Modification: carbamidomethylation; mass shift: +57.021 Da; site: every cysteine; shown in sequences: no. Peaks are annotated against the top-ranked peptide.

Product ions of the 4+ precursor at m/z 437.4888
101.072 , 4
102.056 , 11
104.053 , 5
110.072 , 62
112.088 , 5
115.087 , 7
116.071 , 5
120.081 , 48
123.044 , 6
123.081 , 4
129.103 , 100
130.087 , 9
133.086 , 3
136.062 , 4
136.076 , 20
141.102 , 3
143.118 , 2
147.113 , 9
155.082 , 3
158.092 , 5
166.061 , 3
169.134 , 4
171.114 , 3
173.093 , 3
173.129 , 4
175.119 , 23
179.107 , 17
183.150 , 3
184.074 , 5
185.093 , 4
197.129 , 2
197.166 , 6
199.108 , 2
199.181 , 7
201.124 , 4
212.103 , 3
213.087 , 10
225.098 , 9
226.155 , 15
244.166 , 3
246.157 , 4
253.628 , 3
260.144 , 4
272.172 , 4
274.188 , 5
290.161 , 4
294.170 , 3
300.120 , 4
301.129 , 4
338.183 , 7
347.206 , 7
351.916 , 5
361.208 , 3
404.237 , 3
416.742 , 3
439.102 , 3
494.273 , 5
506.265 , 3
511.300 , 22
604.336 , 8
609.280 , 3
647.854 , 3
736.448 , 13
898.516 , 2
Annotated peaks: no ion series assigned
Leading candidate: no reliable match
Observed mass: 1745.926 Da

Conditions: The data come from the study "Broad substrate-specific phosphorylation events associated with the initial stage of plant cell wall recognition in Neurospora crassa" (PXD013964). Organism of origin: Neurospora crassa. Recorded for this sample: strain: FGSC 2489; genotype: wild type; medium: Vogel's salts, pre-grown on 2% sucrose; treatment: no carbon; time: 1 hour; extract: IMAC phosphopeptide enrichment. Instrument: Q Exactive.